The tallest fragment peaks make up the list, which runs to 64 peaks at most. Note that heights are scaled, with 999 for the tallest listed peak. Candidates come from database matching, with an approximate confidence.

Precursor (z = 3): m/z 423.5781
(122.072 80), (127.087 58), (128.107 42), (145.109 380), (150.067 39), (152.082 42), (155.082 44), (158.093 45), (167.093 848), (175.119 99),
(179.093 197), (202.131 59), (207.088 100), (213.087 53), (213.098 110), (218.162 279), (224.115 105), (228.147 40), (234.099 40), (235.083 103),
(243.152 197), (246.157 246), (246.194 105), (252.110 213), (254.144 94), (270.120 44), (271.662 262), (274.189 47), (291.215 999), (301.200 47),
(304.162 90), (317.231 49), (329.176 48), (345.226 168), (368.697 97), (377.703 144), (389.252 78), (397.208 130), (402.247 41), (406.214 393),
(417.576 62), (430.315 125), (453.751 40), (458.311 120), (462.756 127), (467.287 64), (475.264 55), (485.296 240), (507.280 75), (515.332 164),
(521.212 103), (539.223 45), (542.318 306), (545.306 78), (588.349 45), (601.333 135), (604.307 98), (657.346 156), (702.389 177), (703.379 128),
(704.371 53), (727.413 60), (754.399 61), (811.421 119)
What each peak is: y1 at 291.215, y2 at 485.296, y2²⁺ at 243.152, y3 at 542.318, y3²⁺ at 271.662, y4 at 657.346, y4²⁺ at 329.176, y5 at 754.399, y5²⁺ at 377.703, y6 at 811.421, y6²⁺ at 406.214, y7²⁺ at 462.756, b1 at 246.157, b2 at 345.226, b3 at 458.311, b4 at 515.332, b6 at 727.413, y1-NH3 at 274.189, y2-H2O at 467.287, y5-H2O²⁺ at 368.697, y6-H2O²⁺ at 397.208, y7-H2O²⁺ at 453.751, a1 at 218.162, a2 at 317.231, a3 at 430.315, precursor-H2O³⁺ at 417.576, internal GP-CO at 127.087, internal GP at 155.082, internal PD at 213.087, internal GH(cam)-CO at 224.115, internal GH(cam) at 252.110, tag ion at 145.109
Peptide: (itraq4)-TVIGPDGH(cam)K(itraq4) 90%
Molecular formula: C50[13C]6H93N15[15N]2O16; Precursor mass error: -0.3 ppm; Intensity explained: 63%; Bond coverage: 8 of 8; Source protein: Fibrinogen alpha chain (FGA, P02671); Position in protein: 468-476; Taxon: Homo sapiens; Measured neutral mass: 1267.712 Da; Order not fixed by the main ion series: none

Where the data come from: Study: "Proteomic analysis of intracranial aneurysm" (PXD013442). In terms of species, the sample is from Homo sapiens. Recorded for this sample: material: brain vessel tissue; groups in itraq mix: control and three intracranial aneurysm subgroups (pooled). The digesting enzyme was trypsin. Tandem mass spectra were obtained on LTQ Orbitrap by means of HCD fragmentation.